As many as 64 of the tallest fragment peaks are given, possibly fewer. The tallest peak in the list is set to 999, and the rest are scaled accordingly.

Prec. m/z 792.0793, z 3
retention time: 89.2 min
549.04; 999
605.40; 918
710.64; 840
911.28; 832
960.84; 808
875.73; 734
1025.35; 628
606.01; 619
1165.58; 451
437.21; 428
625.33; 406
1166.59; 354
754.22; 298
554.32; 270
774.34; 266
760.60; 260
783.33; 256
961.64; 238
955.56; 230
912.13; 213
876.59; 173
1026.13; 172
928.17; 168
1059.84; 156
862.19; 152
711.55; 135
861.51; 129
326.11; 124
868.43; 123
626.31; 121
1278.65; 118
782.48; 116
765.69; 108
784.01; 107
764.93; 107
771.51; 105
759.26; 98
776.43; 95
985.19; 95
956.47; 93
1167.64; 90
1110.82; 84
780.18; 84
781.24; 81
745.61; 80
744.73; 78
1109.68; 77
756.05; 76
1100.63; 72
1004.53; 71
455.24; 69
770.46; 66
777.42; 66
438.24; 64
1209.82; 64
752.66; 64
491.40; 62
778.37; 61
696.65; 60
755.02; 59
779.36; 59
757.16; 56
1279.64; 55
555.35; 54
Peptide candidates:
#1 [TMT6plex]-HK[TMT6plex]QEDIPISGWAVEC[Trioxidation]R: probable
PTMs: a TMT 6/10/11-plex tag on the N-terminus, a TMT 6/10/11-plex tag on K2 and trioxidation on C15
Elemental formula: C97[13C]8H166N26[15N]2O32S
Calculated mass: 2373.2153 Da
Precursor mass error: +0.3 ppm
Bond coverage: 12 of 15
Protein match: Propionyl-CoA carboxylase alpha chain, mitochondrial (Pcca, Q91ZA3)
Taxon: Mus musculus
Residues whose order the peaks leave open: K2-E4, P7-I8
Peak assignments:
549.04; 999 "b5 2+"
605.40; 918 "b6 2+"
710.64; 840 "b8 2+"
911.28; 832 "b12 2+"
960.84; 808 "b13 2+"
875.73; 734 "b11 2+"
1025.35; 628 "b14 2+"
606.01; 619 "unassigned"
1165.58; 451 "y10"
437.21; 428 "unassigned"
625.33; 406 "y5"
1166.59; 354 "y10 isotope"
754.22; 298 "b9 2+"
554.32; 270 "y4"
774.34; 266 "unassigned"
760.60; 260 "unassigned"
783.33; 256 "unassigned"
961.64; 238 "unassigned"
955.56; 230 "y8"
912.13; 213 "unassigned"
876.59; 173 "unassigned"
1026.13; 172 "unassigned"
928.17; 168 "unassigned"
1059.84; 156 "unassigned"
862.19; 152 "unassigned"
711.55; 135 "unassigned"
861.51; 129 "unassigned"
326.11; 124 "y2"
868.43; 123 "y7"
626.31; 121 "y5 isotope"
1278.65; 118 "y11"
782.48; 116 "b10 2+"
765.69; 108 "unassigned"
784.01; 107 "unassigned"
764.93; 107 "unassigned"
771.51; 105 "unassigned"
759.26; 98 "unassigned"
776.43; 95 "unassigned"
985.19; 95 "unassigned"
956.47; 93 "y8 isotope"
1167.64; 90 "unassigned"
1110.82; 84 "unassigned"
780.18; 84 "unassigned"
781.24; 81 "unassigned"
745.61; 80 "unassigned"
744.73; 78 "unassigned"
1109.68; 77 "unassigned"
756.05; 76 "unassigned"
1100.63; 72 "b15 2+"
1004.53; 71 "y15 2+"
455.24; 69 "y3"
770.46; 66 "unassigned"
777.42; 66 "unassigned"
438.24; 64 "unassigned"
1209.82; 64 "b6"
752.66; 64 "unassigned"
491.40; 62 "b4 2+"
778.37; 61 "unassigned"
696.65; 60 "a2"
755.02; 59 "unassigned"
779.36; 59 "unassigned"
757.16; 56 "unassigned"
1279.64; 55 "y11 isotope"
555.35; 54 "y4 isotope"

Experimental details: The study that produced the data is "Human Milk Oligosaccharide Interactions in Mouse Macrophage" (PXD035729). In terms of species, the sample is from Mus musculus. Experimental condition: strain: RAW 264.7; material: macrophage cells; extract: streptavidin enrichment of probe-crosslinked proteins. Protein digestion was performed with trypsin. Precursor fragmentation: CID. Fragments were measured at unit resolution, so match them within 0.5 m/z.